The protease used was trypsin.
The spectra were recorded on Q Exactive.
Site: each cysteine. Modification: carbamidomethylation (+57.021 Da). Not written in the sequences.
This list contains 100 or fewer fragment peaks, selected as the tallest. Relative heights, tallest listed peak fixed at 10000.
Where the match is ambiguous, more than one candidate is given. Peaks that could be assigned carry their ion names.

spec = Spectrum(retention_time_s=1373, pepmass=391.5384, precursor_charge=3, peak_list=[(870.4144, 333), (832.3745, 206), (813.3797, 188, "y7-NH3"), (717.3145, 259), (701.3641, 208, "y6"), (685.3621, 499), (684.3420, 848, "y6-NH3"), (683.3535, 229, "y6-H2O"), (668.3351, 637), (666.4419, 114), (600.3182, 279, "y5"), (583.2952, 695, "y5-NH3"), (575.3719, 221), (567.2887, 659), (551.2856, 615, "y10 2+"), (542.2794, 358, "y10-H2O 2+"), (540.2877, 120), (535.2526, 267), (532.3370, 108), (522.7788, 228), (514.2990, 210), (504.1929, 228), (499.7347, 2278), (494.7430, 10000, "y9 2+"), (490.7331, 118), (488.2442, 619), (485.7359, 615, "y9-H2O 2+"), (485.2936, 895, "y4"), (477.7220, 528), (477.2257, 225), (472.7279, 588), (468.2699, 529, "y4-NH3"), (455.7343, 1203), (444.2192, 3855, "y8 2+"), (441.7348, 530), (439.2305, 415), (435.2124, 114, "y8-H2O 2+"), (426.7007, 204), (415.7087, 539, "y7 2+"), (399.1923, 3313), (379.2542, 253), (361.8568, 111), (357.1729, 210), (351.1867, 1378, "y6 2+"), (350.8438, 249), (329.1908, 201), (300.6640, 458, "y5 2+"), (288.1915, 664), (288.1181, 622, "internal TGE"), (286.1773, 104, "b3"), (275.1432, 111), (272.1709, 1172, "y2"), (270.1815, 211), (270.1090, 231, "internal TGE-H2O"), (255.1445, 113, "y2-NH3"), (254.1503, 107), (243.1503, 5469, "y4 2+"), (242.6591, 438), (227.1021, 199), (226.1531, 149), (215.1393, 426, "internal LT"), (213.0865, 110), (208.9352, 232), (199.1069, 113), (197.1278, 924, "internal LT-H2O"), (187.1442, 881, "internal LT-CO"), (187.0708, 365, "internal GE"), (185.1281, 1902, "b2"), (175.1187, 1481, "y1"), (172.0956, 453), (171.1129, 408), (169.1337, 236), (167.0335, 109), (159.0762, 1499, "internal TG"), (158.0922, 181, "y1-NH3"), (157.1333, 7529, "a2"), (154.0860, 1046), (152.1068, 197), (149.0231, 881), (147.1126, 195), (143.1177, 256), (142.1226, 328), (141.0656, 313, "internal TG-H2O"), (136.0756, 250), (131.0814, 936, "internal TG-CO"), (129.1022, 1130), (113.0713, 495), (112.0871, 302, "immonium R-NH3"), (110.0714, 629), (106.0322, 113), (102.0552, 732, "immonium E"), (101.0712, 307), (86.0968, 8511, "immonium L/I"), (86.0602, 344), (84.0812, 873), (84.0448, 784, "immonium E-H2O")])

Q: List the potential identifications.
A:
1. ALTGETDGRPR | 0.99

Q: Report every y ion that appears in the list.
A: y1, y2, y4, y5, y6, y7, y8, y9 and y10.

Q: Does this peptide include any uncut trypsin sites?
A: Zero missed sites.

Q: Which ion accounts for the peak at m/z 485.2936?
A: The peak at m/z 485.2936 belongs to y4, i.e. the last 4 residues (GRPR), charge 1+.